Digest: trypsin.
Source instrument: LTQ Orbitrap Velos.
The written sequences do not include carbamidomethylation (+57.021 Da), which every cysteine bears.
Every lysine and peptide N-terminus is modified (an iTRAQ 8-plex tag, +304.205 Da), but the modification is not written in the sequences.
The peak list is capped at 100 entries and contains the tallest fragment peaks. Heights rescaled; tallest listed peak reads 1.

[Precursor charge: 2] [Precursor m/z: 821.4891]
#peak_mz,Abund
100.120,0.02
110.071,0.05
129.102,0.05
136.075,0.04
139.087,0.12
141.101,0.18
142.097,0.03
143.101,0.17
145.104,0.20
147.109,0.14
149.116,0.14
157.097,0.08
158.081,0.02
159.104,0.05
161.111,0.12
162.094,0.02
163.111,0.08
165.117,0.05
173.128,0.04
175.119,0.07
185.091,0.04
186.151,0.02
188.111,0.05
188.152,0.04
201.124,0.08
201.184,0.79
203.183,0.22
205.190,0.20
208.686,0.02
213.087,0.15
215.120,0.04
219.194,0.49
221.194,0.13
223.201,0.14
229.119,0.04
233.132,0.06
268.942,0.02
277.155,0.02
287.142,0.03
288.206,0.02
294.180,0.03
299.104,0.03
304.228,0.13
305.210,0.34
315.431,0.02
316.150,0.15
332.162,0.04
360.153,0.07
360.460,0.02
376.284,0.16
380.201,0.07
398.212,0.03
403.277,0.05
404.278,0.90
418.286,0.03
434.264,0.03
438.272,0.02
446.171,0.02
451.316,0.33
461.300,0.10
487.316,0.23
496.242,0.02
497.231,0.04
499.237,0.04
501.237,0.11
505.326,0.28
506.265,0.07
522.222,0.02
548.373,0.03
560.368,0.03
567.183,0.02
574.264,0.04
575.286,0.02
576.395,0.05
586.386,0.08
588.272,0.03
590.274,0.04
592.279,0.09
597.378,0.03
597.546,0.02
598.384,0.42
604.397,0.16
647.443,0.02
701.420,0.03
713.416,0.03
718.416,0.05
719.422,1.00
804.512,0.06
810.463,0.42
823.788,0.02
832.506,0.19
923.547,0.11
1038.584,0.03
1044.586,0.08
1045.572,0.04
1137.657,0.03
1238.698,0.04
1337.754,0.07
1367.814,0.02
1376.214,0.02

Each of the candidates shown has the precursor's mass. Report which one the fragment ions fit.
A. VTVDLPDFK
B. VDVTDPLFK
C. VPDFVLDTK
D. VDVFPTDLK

Candidate A.

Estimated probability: 99%
Explained peaks: 173.128: internal TV-28, 185.091: internal PD-28, 201.124: internal TV, 213.087: internal PD, 229.119: internal DL, 305.210: cleaved tag, 316.150: internal TVD, 360.153: internal PDF, 376.284: a1, 404.278: b1, 451.316: y1, 487.316: b2-18, 505.326: b2, 576.395: a3, 586.386: b3-18, 598.384: y2, 604.397: b3, 701.420: b4-18, 713.416: y3, 719.422: b4, 804.512: a5, 810.463: y4, 832.506: b5, 923.547: y5, 1038.584: y6, 1044.586: b7, 1137.657: y7, 1238.698: y8